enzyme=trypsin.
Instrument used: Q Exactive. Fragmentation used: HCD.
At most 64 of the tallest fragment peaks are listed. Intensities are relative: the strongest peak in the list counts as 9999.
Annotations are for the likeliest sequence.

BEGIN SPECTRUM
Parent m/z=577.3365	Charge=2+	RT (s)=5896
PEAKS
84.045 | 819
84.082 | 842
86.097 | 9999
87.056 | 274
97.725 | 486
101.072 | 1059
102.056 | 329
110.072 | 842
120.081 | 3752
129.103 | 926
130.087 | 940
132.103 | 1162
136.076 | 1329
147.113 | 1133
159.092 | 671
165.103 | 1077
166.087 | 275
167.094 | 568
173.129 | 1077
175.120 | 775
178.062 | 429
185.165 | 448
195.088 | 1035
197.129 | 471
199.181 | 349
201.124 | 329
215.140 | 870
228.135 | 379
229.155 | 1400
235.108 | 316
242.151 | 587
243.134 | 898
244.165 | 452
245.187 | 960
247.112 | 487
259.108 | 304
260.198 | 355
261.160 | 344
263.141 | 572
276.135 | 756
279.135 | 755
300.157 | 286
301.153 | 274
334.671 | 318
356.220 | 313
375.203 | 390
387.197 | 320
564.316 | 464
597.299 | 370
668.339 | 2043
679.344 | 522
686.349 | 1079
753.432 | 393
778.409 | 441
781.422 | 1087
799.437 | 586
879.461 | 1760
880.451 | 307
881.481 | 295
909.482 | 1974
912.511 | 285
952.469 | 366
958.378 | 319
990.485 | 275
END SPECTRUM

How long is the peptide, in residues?
The peptide has 10 residues.

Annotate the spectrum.
mz,ion
132.103,y(1)
245.187,y(2)
597.299,b(5)
668.339,b(6)
334.671,b(6)^2+
781.422,b(7)
909.482,b(8)
356.220,y(3)-17
753.432,a(7)
881.481,a(8)
84.045,imm(E-18)
86.097,imm(L/I)
101.072,imm(Q)
102.056,imm(E)

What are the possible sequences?
  RVPDEAIQLL 98%

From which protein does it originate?
Glyoxylate reductase/hydroxypyruvate reductase (NEMVEDRAFT_v1g185114, A7S382), residues 10 to 19.

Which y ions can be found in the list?
y1 and y2.

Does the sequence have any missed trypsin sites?
1, namely after R1.

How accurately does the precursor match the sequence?
Taking 577.3324 as the calculated m/z, the error equals +7.1 ppm.